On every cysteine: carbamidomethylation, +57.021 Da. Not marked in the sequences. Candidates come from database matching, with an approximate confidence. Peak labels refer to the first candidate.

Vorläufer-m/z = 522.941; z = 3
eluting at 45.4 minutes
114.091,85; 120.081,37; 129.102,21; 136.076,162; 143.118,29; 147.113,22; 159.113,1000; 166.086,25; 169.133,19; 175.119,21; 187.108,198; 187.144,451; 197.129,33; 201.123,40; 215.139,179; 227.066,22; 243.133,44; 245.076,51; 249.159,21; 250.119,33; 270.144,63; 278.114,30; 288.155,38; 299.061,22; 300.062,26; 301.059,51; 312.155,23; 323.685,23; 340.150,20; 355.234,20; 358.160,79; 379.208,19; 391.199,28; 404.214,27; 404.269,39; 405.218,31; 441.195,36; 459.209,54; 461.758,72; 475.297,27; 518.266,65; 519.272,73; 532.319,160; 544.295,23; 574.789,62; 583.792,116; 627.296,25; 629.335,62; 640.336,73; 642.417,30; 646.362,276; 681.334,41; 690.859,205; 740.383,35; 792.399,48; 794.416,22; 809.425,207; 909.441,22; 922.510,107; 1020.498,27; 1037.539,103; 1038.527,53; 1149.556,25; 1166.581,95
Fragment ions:
* 147.113 = y1
* 475.297 = y4
* 532.319 = y5
* 646.362 = y6
* 323.685 = y6(2+)
* 809.425 = y7
* 405.218 = y7(2+)
* 922.510 = y8
* 461.758 = y8(2+)
* 1037.539 = y9
* 519.272 = y9(2+)
* 1166.581 = y10
* 583.792 = y10(2+)
* 640.336 = y11(2+)
* 690.859 = y12(2+)
* 187.108 = b2
* 288.155 = b3
* 129.102 = y1-H2O
* 629.335 = y6-NH3
* 792.399 = y7-NH3
* 1149.556 = y10-NH3
* 574.789 = y10-H2O(2+)
* 270.144 = b3-H2O
* 627.296 = b6-H2O
* 159.113 = a2
* 187.144 = int(TL-CO)
* 197.129 = int(TL-H2O)
* 201.123 = int(VT)
* 215.139 = int(TL)
* 227.066 = int(ED-H2O)
* 243.133 = int(LE)
* 245.076 = int(ED)
* 250.119 = int(YN-CO)
* 278.114 = int(YN)
* 340.150 = int(LED-H2O)
* 358.160 = int(LED)
* 391.199 = int(LYN)
* 459.209 = int(TLED)
* 136.076 = immonium Y
Best match: SVTLEDLYNGATRK
Conf.: 99%
Molecular formula: C67H111N19O24; Monoisotopic mass: 1565.8049 Da; Cleavages seen: 10 of 13; Source protein: DnaJ homolog subfamily A member 1 (DNAJA1, P31689); Protein's organism: Homo sapiens; Order not shown by the fragments: S1-V2, A11-R13

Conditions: The sample under study is from Homo sapiens. Peptide fragmentation: HCD.